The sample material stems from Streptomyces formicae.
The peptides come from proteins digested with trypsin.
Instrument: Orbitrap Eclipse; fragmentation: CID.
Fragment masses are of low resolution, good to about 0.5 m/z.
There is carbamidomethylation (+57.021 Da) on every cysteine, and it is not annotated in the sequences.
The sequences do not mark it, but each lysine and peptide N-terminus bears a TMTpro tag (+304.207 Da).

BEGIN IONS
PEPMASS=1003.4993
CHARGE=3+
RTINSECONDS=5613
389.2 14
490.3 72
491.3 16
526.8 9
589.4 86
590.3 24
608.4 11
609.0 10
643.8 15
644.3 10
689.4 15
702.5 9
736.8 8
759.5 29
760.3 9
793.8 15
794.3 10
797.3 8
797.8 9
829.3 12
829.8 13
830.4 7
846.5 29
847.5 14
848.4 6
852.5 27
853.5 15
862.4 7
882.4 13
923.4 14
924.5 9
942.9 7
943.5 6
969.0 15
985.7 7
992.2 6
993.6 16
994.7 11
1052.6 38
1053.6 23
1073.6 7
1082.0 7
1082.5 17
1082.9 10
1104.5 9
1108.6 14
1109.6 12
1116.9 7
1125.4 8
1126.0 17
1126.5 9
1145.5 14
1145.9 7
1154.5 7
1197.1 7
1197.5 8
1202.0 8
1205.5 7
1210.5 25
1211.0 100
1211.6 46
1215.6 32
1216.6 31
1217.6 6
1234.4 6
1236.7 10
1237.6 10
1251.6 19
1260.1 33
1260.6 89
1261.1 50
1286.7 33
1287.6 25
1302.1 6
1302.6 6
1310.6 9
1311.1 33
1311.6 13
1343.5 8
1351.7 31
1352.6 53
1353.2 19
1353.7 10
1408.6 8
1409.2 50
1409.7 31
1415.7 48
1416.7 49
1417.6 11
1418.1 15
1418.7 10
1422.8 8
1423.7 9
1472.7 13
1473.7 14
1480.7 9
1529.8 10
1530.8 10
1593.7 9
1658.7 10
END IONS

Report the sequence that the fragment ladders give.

In neutral form, the 3+ precursor at m/z 1003.4993 has a mass of 3007.476 Da.

The y series is read from the C-terminus and starts from water plus a proton (19.018):
y ion 389.2: +370.2 = a gap, not read here
y ion 490.3: +101.1 = T
y ion 589.4: +99.1 = V
y ion 702.5: +113.1 = L/I
y ion 759.5: +57.0 = G
y ion 846.5: +87.0 = S
y ion 993.6: +147.1 = F
y ion 1108.6: +115.0 = D
y ion 1236.7: +128.1 = Q
y ion 1351.7: +115.0 = D
y ion 1422.8: +71.1 = A
y ion 1593.7: +170.9 = a gap (could be G + N, in either order)
Step from the last y ion to MH+: 1414.8 = a gap, not read here

The b ions, taken from the N-terminus, build up from a proton (1.007):
b ion 689.4: +688.4 = a gap, not read here
b ion 852.5: +163.1 = Y
b ion 923.4: +70.9 = A
b ion 1052.6: +129.2 = E
b ion 1215.6: +163.0 = Y
b ion 1286.7: +71.1 = A
b ion 1415.7: +129.0 = E
b ion 1472.7: +57.0 = G
b ion 1529.8: +57.1 = G

Between the cleavages of b 1529.8 and y 1422.8, by the precursor mass: 56.9 = G

Reading, N- to C-terminus: {688.4}YAEYAEGGGADQDFSGLVT{370.2} (unresolved stretches are given as masses). Read L as L or I.

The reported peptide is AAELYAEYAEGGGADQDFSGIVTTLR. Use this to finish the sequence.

[TMTpro]-AAEL accounts for the 688.4 gap (calc. 688.408).
TLR accounts for the 370.2 gap (calc. 370.233).
Calculated mass 3007.474 Da; observed 3007.476 Da.

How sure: secure, 99%
Fragment assignments:
y3: 389.2
y4: 490.3
y4 13C: 491.3
y5: 589.4
y5 13C: 590.3
b4: 689.4
y6: 702.5
y7: 759.5
y7 13C: 760.3
b13 2+: 793.8
y16 2+: 797.3
b14 2+: 829.3
y8: 846.5
y8 13C: 847.5
b5: 852.5
b5 13C: 853.5
y17 2+: 862.4
b6: 923.4
b6 13C: 924.5
y9: 993.6
y9 13C: 994.7
b7: 1052.6
b7 13C: 1053.6
b18 2+: 1082.5
y10: 1108.6
y10 13C: 1109.6
b19 2+: 1126.0
b20 2+: 1154.5
b21 2+: 1211.0
b8: 1215.6
y11: 1236.7
y11 13C: 1237.6
b22 2+: 1260.6
b9: 1286.7
b9 13C: 1287.6
b23 2+: 1310.6
y12: 1351.7
b10: 1415.7
b10 13C: 1416.7
b25 2+: 1418.1
y13: 1422.8
y13 13C: 1423.7
b11: 1472.7
b11 13C: 1473.7
b12: 1529.8
b12 13C: 1530.8
y16: 1593.7